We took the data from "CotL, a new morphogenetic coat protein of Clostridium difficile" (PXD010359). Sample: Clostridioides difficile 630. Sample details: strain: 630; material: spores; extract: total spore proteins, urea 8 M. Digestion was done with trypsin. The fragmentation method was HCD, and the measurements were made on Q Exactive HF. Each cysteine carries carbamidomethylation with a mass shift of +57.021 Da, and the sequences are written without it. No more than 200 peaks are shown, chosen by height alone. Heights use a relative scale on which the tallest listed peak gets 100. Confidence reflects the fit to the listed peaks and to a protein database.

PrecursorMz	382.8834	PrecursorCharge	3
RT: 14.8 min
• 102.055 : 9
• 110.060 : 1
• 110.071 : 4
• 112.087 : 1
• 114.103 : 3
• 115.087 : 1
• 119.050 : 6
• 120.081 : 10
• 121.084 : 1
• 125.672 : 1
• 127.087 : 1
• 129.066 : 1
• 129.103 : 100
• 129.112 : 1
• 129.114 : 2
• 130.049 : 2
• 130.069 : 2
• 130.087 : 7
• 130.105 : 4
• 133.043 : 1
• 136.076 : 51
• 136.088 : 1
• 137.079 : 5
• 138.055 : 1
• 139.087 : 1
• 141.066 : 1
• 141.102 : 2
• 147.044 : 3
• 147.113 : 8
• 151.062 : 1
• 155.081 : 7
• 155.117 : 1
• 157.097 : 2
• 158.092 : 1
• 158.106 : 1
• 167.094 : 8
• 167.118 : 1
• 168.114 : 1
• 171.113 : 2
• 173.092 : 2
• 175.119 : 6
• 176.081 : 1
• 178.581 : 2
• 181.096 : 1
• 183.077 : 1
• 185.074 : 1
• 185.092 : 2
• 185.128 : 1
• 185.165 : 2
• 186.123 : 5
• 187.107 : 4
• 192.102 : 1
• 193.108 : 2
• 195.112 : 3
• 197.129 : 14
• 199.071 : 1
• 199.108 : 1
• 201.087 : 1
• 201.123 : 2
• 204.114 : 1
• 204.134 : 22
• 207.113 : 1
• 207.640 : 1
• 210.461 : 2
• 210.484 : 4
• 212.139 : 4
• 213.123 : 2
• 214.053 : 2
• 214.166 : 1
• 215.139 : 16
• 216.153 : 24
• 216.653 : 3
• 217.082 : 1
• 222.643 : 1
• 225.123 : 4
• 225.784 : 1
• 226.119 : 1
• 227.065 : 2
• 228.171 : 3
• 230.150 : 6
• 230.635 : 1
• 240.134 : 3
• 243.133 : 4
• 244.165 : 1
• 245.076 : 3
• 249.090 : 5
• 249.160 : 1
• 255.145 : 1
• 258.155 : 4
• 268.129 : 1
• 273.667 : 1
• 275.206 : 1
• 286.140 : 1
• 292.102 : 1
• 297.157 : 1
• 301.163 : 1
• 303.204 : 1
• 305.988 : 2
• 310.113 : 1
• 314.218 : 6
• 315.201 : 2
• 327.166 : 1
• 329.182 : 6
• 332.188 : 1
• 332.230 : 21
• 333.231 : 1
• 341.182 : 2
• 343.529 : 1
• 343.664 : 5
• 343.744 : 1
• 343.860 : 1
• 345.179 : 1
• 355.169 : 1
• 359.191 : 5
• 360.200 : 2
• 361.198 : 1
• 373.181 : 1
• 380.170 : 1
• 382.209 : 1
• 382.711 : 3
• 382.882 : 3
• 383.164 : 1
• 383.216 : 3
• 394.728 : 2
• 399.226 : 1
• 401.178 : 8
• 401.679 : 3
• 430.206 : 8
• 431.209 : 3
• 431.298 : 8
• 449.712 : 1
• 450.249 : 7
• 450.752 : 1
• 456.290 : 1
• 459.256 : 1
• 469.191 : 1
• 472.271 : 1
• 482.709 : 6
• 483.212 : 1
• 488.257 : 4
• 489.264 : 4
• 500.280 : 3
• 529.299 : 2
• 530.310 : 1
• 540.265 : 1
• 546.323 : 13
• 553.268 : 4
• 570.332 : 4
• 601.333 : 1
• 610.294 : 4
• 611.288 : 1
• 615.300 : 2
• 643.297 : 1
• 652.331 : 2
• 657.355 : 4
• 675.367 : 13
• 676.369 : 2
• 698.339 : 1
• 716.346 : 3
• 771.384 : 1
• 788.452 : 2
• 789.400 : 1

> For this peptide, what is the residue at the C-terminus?
Lysine [K].

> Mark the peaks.
102.055 = immonium E, 129.103 = y1-H2O, 130.087 = y1-NH3, 147.113 = y1, 158.106 = y3-NH3++, 186.123 = y2-H2O, 187.107 = y2-NH3, 204.134 = y2, 207.640 = y4-NH3++, 212.139 = b2-H2O, 213.123 = b2-NH3, 216.153 = y4++, 216.653 = y4++ isotope, 230.150 = b2, 273.667 = y5++, 301.163 = b5++, 314.218 = y3-H2O, 315.201 = y3-NH3, 329.182 = y6-H2O++, 332.230 = y3, 333.231 = y3 isotope, 341.182 = b3-H2O, 359.191 = b3, 382.882 = p+++, 383.216 = p+++ isotope, 394.728 = y7++, 431.298 = y4, 450.249 = y8-H2O++, 450.752 = y8-H2O++ isotope, 529.299 = y5-NH3, 546.323 = y5, 657.355 = y6-H2O, 675.367 = y6, 676.369 = y6 isotope, 698.339 = b6-H2O, 716.346 = b6, 788.452 = y7

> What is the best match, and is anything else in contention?
TKELEDVKGK
Confidence: very high

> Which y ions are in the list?
y1, y2, y3, y4, y5, y6 and y7.

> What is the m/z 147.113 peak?
m/z 147.113 is assigned as y1, that is, the last residue (K), charge 1+.